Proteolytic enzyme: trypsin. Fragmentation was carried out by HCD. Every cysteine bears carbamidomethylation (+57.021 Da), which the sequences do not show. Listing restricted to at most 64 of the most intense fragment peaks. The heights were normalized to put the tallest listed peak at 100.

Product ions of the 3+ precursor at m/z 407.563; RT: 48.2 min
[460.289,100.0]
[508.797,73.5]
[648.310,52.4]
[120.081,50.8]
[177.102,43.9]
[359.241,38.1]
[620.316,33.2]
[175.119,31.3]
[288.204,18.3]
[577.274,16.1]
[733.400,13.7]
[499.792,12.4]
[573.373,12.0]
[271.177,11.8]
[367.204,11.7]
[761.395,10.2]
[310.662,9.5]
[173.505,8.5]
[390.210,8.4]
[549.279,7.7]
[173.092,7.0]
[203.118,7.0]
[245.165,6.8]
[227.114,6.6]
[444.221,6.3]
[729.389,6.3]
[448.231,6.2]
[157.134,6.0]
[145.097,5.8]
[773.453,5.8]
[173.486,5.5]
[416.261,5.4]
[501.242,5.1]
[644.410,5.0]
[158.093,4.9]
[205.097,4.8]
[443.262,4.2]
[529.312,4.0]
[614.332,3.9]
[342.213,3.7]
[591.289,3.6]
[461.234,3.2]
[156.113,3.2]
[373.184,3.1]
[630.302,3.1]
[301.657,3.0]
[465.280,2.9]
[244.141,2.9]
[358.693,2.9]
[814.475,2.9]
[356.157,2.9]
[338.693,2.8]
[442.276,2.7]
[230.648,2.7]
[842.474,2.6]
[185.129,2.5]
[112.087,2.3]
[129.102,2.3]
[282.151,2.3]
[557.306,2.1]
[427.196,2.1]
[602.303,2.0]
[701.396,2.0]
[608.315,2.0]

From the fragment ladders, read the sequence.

Neutral precursor mass: 1219.667 Da, from m/z 407.563 at charge 3+.

With water plus a proton (19.018) as the starting point, the y ladder from the C-terminus reads:
y1 175.119: +156.101 = R
y2 288.204: +113.085 = L/I
y3 359.241: +71.037 = A
y4 460.289: +101.048 = T
y5 573.373: +113.084 = L/I
y6 644.410: +71.037 = A
y7 773.453: +129.043 = E
The gap from the last y ion to the whole peptide (MH+) is 447.22, which corresponds to a gap, not read here

b ladder, starting at 1.007 for a proton, read from the N-terminus:
b2 205.097: +204.090 = a gap (could be F + G, in either order)
b4 448.231: +243.134 = a gap (could be D + K, or R + S, in either order)
b5 577.274: +129.043 = E
b6 648.310: +71.036 = A
b7 761.395: +113.085 = L/I

From these steps alone: (204.090 Da)(243.134 Da)EALTALR. I and L are not distinguished.

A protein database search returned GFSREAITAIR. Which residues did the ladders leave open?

204.090 Da is GF, whose residues add up to 204.090.
243.134 Da is SR, whose residues add up to 243.133.
The peptide's calculated mass is 1219.667 Da.

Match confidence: 99%
Fragment assignments: imm(R-NH3) 112.087, imm(F) 120.081, int. TA-CO 145.097, int. AI-CO 157.134, y1-NH3 158.093, int. TA 173.092, y1 175.119, a2 177.102, int. AI 185.129, b2 205.097, y4(2+) 230.648, int. SR 244.141, y2-NH3 271.177, y2 288.204, y3-NH3 342.213, y3 359.241, int. SRE 373.184, y4-H2O 442.276, y4-NH3 443.262, int. SREA 444.221, b4 448.231, y4 460.289, y8(2+) 465.280, y9-H2O(2+) 499.792, y9(2+) 508.797, a5 549.279, y5 573.373, b5 577.274, a6 620.316, b6-H2O 630.302, y6 644.410, b6 648.310, a7 733.400, b7 761.395, y7 773.453